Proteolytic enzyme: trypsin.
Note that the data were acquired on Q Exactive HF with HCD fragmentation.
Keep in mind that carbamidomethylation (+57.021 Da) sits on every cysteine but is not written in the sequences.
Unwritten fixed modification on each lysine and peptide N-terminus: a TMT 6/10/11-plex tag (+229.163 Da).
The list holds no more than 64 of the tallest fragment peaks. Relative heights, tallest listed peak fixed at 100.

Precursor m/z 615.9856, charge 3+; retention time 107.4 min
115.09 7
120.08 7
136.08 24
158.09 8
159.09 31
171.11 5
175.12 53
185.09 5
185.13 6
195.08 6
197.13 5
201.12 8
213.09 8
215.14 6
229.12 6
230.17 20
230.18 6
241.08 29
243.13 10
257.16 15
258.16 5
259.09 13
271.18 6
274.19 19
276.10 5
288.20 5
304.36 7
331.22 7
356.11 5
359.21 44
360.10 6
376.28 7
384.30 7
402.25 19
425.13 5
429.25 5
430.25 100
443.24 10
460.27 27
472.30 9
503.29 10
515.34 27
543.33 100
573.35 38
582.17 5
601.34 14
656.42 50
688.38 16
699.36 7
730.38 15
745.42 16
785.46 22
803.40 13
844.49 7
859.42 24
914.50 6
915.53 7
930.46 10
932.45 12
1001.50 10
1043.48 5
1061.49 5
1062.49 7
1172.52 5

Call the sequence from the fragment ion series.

Precursor at m/z 615.9856 and 3+, hence neutral mass 1844.935 Da.

y ions: C-terminus first, starting mass water plus a proton (19.018):
y1 175.12: +156.10 = R
y2 274.19: +99.07 = V
y3 460.27: +186.08 = W
y4 573.35: +113.08 = L/I
y5 688.38: +115.03 = D
y6 803.40: +115.02 = D
y7 932.45: +129.05 = E
y8 1061.49: +129.04 = E
Last y ion to MH+: 784.45 = a stretch that the mass alone does not identify

The b series is read from the N-terminus and starts from a proton (1.007):
b1 359.21: +358.20 = E with the terminal +229.16
b2 430.25: +71.04 = A
b3 543.33: +113.08 = L/I
b4 656.42: +113.09 = L/I
b5 785.46: +129.04 = E
b6 914.50: +129.04 = E

Sequence matched: EAILEEEDDLWVR (theoretical mass 1844.936 Da). The ladders do not distinguish L from I.

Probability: 0.99
Annotated peaks: y(1)-NH3+ 158.09; W immonium 159.09; y(1)+ 175.12; int(AI) 185.13; int(DL-CO) 201.12; int(LE-CO) 215.14; int(DL) 229.12; cleaved tag 230.17; int(EE-H2O) 241.08; int(LE) 243.13; y(2)-NH3+ 257.16; int(EE) 259.09; y(2)+ 274.19; a(1)+ 331.22; b(1)+ 359.21; int(EDD) 360.10; a(2)+ 402.25; b(2)+ 430.25; y(3)-NH3+ 443.24; y(3)+ 460.27; a(3)+ 515.34; b(3)+ 543.33; y(4)+ 573.35; b(4)+ 656.42; y(5)+ 688.38; b(5)+ 785.46; y(6)+ 803.40; b(6)+ 914.50; y(7)+ 932.45; y(8)-H2O+ 1043.48; y(8)+ 1061.49; y(9)-H2O+ 1172.52